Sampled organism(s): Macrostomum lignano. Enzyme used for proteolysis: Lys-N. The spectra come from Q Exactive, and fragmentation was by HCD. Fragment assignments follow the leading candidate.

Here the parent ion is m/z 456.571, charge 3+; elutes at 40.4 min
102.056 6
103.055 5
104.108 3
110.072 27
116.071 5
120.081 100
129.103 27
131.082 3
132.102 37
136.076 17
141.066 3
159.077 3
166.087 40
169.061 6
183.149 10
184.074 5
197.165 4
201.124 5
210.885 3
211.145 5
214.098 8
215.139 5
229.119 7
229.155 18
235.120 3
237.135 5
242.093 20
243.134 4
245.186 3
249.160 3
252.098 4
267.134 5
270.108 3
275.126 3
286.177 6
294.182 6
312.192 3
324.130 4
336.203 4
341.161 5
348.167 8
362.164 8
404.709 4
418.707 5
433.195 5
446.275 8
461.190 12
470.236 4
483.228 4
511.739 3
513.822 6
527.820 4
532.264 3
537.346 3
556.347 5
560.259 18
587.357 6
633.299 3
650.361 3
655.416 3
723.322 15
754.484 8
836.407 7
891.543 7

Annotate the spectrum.
132.102 y1, 245.186 y2, 324.130 b3, 461.190 b4, 560.259 b5, 723.322 b6, 362.164 b6^2+, 836.407 b7, 418.707 b7^2+, 483.228 b8^2+, 511.739 b9^2+, 169.061 b2-H2O, 159.077 a2, 433.195 a4, 532.264 a5, 102.056 Imm-E, 110.072 Imm-H, 136.076 Imm-Y

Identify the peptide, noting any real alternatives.
  ADHHVYLEGTLL (confidence 99%)

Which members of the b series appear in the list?
b3, b4, b5, b6, b7, b8 and b9.